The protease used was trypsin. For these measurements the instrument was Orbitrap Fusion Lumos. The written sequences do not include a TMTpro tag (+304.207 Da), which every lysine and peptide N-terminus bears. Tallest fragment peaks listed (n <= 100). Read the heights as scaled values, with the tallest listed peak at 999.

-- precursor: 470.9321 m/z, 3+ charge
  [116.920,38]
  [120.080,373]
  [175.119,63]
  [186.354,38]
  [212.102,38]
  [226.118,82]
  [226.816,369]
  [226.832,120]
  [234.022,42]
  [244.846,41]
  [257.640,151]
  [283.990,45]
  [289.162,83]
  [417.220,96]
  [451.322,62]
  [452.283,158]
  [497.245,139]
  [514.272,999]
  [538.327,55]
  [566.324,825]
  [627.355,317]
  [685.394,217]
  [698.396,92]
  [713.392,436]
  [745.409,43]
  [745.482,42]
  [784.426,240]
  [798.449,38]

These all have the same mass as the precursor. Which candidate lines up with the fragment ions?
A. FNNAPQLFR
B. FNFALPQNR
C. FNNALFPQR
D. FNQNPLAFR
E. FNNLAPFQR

Option B.

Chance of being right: 0.99
Peaks accounted for:
m/z 514.272: y4
m/z 566.324: b2
m/z 713.392: b3
m/z 120.080: immonium F
m/z 627.355: y5
m/z 784.426: b4
m/z 685.394: a3
m/z 452.283: b1
m/z 257.640: y4^2
m/z 497.245: y4-17
m/z 417.220: y3
m/z 698.396: y6
m/z 289.162: y2
m/z 226.118: PQ internal
m/z 175.119: y1
m/z 538.327: a2